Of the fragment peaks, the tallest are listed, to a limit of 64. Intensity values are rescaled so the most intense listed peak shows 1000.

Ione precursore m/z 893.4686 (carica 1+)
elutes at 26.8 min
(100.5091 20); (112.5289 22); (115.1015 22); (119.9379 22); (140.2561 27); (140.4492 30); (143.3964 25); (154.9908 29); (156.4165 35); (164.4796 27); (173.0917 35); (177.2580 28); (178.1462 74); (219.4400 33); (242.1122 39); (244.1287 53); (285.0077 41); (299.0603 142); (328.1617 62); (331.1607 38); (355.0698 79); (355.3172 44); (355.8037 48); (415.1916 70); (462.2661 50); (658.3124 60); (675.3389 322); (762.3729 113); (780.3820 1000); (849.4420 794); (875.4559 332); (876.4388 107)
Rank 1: TAASTSRSL
Confidence: 0.99
Modifications: none | Molecular formula: C35H64N12O15 | Mass error: -0.1 ppm | Cleavages seen: 6 of 8 | Source protein: Synaptosomal-associated protein 29 (SNAP29, O95721) | Protein's organism: Homo sapiens | Observed mass: 892.461 Da | Residues whose order the peaks leave open: T1-A2, S6-R7
Interpreted peaks: 173.09 b2 | 244.13 b3 | 331.16 b4 | 462.27 y4 | 658.31 b7-NH3 | 675.34 b7 | 762.37 b8 | 875.46 precursor-H2O | 876.44 precursor-NH3

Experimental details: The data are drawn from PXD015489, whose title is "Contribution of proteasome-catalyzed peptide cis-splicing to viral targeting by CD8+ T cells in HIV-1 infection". Source organism: Homo sapiens. No protease digestion was performed before the peptides were measured. Instrument of acquisition: Orbitrap Fusion Lumos.